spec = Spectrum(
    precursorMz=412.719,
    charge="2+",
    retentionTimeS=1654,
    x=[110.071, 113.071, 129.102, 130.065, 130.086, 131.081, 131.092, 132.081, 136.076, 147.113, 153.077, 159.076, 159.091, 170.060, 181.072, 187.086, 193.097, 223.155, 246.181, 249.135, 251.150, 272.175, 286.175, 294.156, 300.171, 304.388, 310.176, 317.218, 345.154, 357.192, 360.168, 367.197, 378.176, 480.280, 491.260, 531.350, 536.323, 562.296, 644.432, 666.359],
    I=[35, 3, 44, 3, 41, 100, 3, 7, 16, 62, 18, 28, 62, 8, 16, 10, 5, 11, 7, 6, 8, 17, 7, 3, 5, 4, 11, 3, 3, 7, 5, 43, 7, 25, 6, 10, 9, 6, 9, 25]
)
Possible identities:
  SAWIGYK - very strong
PTMs: none
Molecular formula: C40H57N9O10
Monoisotopic mass: 823.4228 Da
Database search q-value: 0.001
Precursor neutral mass: 823.423 Da
Order not fixed by the main ion series: S1-A2
Annotated peaks: y1 +K 147.113, y2 +Y 310.176, y3 +G 367.197, y4 +I 480.280, y5 +W 666.359, b2 +SA 159.076, b3 +W 345.154, y1-H2O 129.102, y1-NH3 130.086, a2 131.081, internal WI-CO 272.175, internal WI 300.171, internal WIG 357.192, imm Y 136.076, imm W 159.091

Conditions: Taxonomy: Prorocentrum donghaiense. Sample conditions: material: cells (field phytoplankton); setting: coastal sea, dinoflagellate bloom area; extract: tryptic peptides, high-pH reversed-phase fraction. Proteins were digested with trypsin. Mass spectrometer Q Exactive HF, fragmentation HCD.